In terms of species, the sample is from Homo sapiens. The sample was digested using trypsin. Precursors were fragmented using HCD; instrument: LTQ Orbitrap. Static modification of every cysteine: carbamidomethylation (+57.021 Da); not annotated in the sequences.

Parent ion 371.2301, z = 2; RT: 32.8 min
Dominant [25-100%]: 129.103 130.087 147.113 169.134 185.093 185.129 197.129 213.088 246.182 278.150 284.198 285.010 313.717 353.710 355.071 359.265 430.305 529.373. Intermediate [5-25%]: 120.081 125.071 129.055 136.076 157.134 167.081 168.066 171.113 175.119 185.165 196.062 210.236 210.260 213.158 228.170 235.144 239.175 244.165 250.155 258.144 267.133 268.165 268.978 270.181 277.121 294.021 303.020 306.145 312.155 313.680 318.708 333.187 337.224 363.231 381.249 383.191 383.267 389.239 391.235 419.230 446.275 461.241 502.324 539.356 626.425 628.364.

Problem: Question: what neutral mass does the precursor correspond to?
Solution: The value is 740.446 Da, the product of (m/z − 1.00728) and 2.

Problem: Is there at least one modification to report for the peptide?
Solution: No reportable modification.

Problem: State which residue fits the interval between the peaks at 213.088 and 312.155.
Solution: They sit 99.067 apart, and that matches valine (V) (residue mass 99.068).

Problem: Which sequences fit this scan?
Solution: DPVAIVK
Chance of being right: 99%

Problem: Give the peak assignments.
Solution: 185.09 is a2, 147.11 is y1, 246.18 is y2, 529.37 is y5, 430.31 is y4, 313.72 is y6^2+, 129.10 is y1-H2O, 130.09 is y1-NH3, 213.09 is b2, 359.27 is y3, 284.20 is int(VAI), 169.13 is int(PV-CO), 185.13 is int(AI), 197.13 is int(PV), 383.19 is b4, 381.25 is int(PVAI), 312.16 is b3, 268.17 is int(PVA), 157.13 is int(AI-CO), 228.17 is y2-H2O, 171.11 is int(VA), 626.43 is y6, 185.17 is int(IV-CO), 383.27 is int(VAIV), 213.16 is int(IV)

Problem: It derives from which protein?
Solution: Large ribosomal subunit protein uL13m (MRPL13, Q9BYD1), residues 99 to 105.

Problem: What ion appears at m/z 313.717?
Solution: m/z: 313.717 | Ion: y6^2+ | Description: the last 6 residues (PVAIVK), charge 2+

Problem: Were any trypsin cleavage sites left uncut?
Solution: No, none.